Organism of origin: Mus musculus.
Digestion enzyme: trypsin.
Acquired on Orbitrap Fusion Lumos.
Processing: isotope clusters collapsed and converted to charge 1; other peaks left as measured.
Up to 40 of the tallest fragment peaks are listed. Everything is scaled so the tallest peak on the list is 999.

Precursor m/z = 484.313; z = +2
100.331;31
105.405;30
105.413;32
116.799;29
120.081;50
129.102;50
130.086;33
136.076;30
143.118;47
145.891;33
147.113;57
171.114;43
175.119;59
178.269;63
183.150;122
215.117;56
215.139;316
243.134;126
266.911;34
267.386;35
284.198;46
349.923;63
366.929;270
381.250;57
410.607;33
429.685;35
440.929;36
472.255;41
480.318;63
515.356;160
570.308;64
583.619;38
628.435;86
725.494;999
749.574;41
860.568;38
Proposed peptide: LEPLGIVVK
How sure: 98%
Alternative assignments: none
Theoretical neutral mass: 966.6114 Da
Protein: Activating signal cointegrator 1 complex subunit 3 (Ascc3, E9PZJ8)
Protein positions: 555-563
Precursor neutral mass: 966.611 Da
Stretches of unproven order: L1-E2, G5-V8
Matched peaks: y1-H2O (129.10) | y1-NH3 (130.09) | internal LG-CO (143.12) | y1 (147.11) | internal LG (171.11) | a2 (215.14) | b2 (243.13) | internal LGI (284.20) | internal PLGI (381.25) | internal PLGIV (480.32) | y5 (515.36) | y6 (628.44) | y7 (725.49)